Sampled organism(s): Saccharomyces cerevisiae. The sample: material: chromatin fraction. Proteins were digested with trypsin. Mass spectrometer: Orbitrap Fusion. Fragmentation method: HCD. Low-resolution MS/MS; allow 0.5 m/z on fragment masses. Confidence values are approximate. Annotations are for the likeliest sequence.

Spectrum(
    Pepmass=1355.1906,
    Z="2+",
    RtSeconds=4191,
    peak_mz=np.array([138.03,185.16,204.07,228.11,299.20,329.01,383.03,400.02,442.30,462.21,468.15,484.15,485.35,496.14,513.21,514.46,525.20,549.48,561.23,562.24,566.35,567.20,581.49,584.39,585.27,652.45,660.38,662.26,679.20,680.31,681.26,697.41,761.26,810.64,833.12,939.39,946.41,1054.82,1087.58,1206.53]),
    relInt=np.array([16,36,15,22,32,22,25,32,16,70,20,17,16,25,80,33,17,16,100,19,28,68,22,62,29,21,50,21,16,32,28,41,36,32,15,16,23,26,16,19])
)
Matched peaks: 185.16 is y1 or b2, 299.20 is y2, 383.03 is b4-NH3, 400.02 is b4, 462.21 is y3, 496.14 is b5-NH3, 513.21 is b5, 561.23 is y4, 562.24 is y4 M+1, 566.35 is b6-H2O, 567.20 is b6-NH3, 584.39 is b6, 585.27 is b6 M+1, 660.38 is y5, 680.31 is b7-NH3, 697.41 is b7, 761.26 is y6, 810.64 is b8, 939.39 is b9, 946.41 is y8, 1206.53 is y10
Top hit: ALTNLAILEFSNESPYNATVVYNR(+10) - almost certain, 99%
PTMs: a heavy SILAC label on R24; Calculated mass: 2708.3685 Da; Share of listed intensity explained: 69%; Bonds covered: 13 of 23; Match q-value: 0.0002; From protein: Clustered mitochondria protein 1 (CLU1, Q03690); Location: 1064-1087; Order not fixed by the main ion series: A1-N4, F10-S14, P15-Y16, N17-A18, N23-R24